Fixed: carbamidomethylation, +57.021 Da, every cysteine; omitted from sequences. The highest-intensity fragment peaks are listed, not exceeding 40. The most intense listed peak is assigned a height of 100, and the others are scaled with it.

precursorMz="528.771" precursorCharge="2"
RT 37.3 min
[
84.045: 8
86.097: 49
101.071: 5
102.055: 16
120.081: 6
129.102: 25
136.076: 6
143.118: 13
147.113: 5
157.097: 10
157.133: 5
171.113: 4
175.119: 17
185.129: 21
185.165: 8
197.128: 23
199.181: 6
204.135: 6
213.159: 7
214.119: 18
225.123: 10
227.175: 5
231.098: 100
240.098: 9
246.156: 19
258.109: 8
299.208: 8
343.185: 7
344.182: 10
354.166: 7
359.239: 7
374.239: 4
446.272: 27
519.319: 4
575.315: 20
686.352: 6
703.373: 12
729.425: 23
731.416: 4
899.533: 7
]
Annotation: 175.119 y1; 246.156 y2; 359.239 y3; 446.272 y4; 575.315 y5; 703.373 y6; 225.123 b2; 354.166 b3; 686.352 y6-NH3; 343.185 y6-H2O++; 84.045 a1; 197.128 a2; 86.097 immonium L/I; 101.071 immonium Q; 102.055 immonium E
Proposed sequence: (-17.03)-QLEQESLAR
Probability: 99%
Mods: cyclisation to pyroglutamate on the N-terminus | Elemental formula: C44H73N13O17 | Calculated mass: 1055.5247 Da | Share of listed intensity explained: 42% | Bonds covered: 7 of 8 | Protein match: Lamin (PSYICH_LOCUS3194, A0A9P0CK42) | Measured neutral mass: 1055.527 Da | Order not fixed by the main ion series: Q1-L2

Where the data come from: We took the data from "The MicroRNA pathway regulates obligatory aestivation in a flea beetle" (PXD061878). Material from Psylliodes chrysocephalus was analysed. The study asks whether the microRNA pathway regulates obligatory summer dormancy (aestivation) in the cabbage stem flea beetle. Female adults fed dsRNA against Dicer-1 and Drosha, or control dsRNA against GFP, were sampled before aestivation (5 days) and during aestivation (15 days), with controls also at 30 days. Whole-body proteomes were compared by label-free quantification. The sample: material: whole body, adult females (pool of 4). Proteins were proteolysed with trypsin. Note that the data were acquired on Q Exactive with HCD fragmentation.